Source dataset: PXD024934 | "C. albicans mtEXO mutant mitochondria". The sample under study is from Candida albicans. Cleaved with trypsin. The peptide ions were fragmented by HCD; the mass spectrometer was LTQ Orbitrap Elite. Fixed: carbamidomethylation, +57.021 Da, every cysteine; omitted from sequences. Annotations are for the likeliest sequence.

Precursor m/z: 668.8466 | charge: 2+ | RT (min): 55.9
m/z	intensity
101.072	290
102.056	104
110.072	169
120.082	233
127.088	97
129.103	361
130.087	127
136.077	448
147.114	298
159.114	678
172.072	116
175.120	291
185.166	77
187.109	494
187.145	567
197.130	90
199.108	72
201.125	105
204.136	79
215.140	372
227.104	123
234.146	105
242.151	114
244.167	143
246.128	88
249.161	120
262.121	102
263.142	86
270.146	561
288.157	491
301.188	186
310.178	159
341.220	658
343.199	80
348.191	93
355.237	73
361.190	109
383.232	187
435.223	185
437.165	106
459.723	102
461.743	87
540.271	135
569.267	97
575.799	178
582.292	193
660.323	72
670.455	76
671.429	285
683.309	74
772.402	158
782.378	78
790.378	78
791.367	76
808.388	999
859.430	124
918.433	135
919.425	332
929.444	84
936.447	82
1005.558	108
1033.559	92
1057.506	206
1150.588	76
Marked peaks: y1 (147.11), y2 (234.15), y3 (348.19), y4 (435.22), y5 (582.29), y7 (808.39), y8 (936.45), y10 (1150.59), y10++ (575.80), b2 (187.11), b3 (288.16), y1-H2O (129.10), y1-NH3 (130.09), y7-H2O (790.38), y7-NH3 (791.37), y8-H2O (918.43), y8-NH3 (919.43), y8-H2O++ (459.72), b3-H2O (270.15), b4-H2O (383.23), a2 (159.11), int. TI-CO (187.15), int. TI-H2O (197.13), int. PE-CO (199.11), int. VT (201.13), int. TI (215.14), int. PE (227.10), int. IQ (242.15), int. TIQ (343.20), Q immonium (101.07), E immonium (102.06), F immonium (120.08)
Peptide call: SVTIQPEFSNSK
P(correct): 0.99
Other candidates: n/a
Modified residues: none | Chemical formula: C58H93N15O21 | Monoisotopic mass: 1335.6670 Da | Mass error: +8.7 ppm | Matched intensity: 63% | Bonds covered: 9 of 11 | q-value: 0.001 | Taxon: Candida albicans | Precursor neutral mass: 1335.679 Da | Stretches of unproven order: S1-V2, P6-E7